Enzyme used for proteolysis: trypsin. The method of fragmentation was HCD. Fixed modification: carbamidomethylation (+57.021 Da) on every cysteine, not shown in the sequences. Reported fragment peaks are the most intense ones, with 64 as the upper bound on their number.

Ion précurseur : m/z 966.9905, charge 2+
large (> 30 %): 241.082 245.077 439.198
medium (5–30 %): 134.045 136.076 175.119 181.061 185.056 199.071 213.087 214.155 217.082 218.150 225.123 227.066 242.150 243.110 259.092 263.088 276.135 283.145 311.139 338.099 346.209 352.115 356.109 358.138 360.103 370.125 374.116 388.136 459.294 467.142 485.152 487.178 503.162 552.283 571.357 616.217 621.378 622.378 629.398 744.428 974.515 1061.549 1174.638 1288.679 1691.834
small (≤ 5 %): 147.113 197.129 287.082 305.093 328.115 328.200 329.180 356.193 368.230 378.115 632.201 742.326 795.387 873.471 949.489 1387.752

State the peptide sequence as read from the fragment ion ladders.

Taking the precursor at m/z 966.9905 with its charge of 2+, we get a neutral mass of 1931.966 Da.

y ions in order from the C-terminus, measured from water plus a proton (19.018):
y1 147.113: +128.095 = K
y2 218.150: +71.037 = A
y3 346.209: +128.059 = Q
y4 459.294: +113.085 = L/I
y6 629.398: +170.104 = a gap that fits A + V, or G + L/I (order open)
y7 744.428: +115.030 = D
y8 873.471: +129.043 = E
y9 974.515: +101.044 = T
y10 1061.549: +87.034 = S
y11 1174.638: +113.089 = L/I
y12 1288.679: +114.041 = N
y13 1387.752: +99.073 = V
y ion 1691.834: +304.082 = a gap that this step does not resolve
Step from the final y ion to the whole peptide (MH+): 241.14 = a gap that fits L/I + Q (order open)

Putting the steps together: {241.14}{304.082}VNLSTED{170.104}LQAK. This is not a full sequence. Mass does not tell L from I, so L stands for either.

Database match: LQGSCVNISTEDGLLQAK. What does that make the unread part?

241.14 = LQ (calculated 241.143)
304.082 = GSC[Carbamidomethyl] (calculated 304.084)
170.104 = GL (calculated 170.106)
Its calculated mass is 1931.962 Da, and the precursor gives 1931.966.

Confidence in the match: 99%
Ions assigned:
y1: 147.113
y2: 218.150
y3: 346.209
y4: 459.294
y6: 629.398
y7: 744.428
y8: 873.471
y9: 974.515
y10: 1061.549
y11: 1174.638
y12: 1288.679
y13: 1387.752
y16: 1691.834
b2: 242.150
y3-H2O: 328.200
y3-NH3: 329.180
b2-NH3: 225.123
b7-NH3: 742.326
a2: 214.155
internal GSC-H2O: 287.082
internal GSC: 305.093